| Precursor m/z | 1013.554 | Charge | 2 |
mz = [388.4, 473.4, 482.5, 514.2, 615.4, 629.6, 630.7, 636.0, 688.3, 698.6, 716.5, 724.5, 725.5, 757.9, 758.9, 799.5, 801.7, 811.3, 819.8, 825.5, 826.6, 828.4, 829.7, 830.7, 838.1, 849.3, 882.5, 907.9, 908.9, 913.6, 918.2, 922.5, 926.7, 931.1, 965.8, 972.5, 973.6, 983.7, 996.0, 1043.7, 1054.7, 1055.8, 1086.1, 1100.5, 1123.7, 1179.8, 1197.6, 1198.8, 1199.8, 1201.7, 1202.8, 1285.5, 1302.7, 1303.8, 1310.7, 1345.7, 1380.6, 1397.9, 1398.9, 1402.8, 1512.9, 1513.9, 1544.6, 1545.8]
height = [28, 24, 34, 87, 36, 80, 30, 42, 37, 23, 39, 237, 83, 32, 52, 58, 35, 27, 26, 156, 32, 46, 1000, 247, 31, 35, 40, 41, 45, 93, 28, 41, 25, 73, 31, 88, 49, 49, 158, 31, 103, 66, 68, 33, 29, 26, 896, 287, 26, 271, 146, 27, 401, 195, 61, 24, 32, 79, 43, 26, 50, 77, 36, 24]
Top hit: RVILFSLPGAFTPIC[+57.0215]STF
Probability: 0.99
Mods: carbamidomethylation on C15; Elemental formula: C96H148N22O24S; Theoretical neutral mass: 2025.0758 Da; Explained intensity: 74%; Protein match: Glutathione-dependent peroxiredoxin (GGE66_006469, A0A7W9ZZ10); Location: 42-59; Peptide ends: one end was not made by the enzyme; Residues whose order the peaks leave open: R1-L4, P13-I14, C15-F18
Ions assigned: 514.2 -> y4, 724.5 -> y6, 825.5 -> y7, 972.5 -> y8, 1043.7 -> y9, 1100.5 -> y10, 1197.6 -> y11, 1310.7 -> y12, 1397.9 -> y13, 482.5 -> b4, 629.6 -> b5, 716.5 -> b6, 829.7 -> b7, 926.7 -> b8, 983.7 -> b9, 1054.7 -> b10, 1201.7 -> b11, 1302.7 -> b12, 1512.9 -> b14, 1179.8 -> y11-H2O, 698.6 -> b6-H2O, 965.8 -> b9-H2O, 801.7 -> a7, 630.7 -> b5+i, 725.5 -> y6+i, 826.6 -> y7+i, 830.7 -> b7+i, 973.6 -> y8+i, 1055.8 -> b10+i, 1202.8 -> b11+i, 1303.8 -> b12+i, 1398.9 -> y13+i

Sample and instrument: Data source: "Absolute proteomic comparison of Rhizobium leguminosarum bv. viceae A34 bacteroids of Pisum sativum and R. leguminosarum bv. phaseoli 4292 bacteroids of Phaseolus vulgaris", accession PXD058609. Sample details: material: root nodule bacteroids. Digest: trypsin. Peptides were fragmented with CID and the spectra were recorded on LTQ Orbitrap. Fragments were measured at unit resolution, so match them within 0.5 m/z.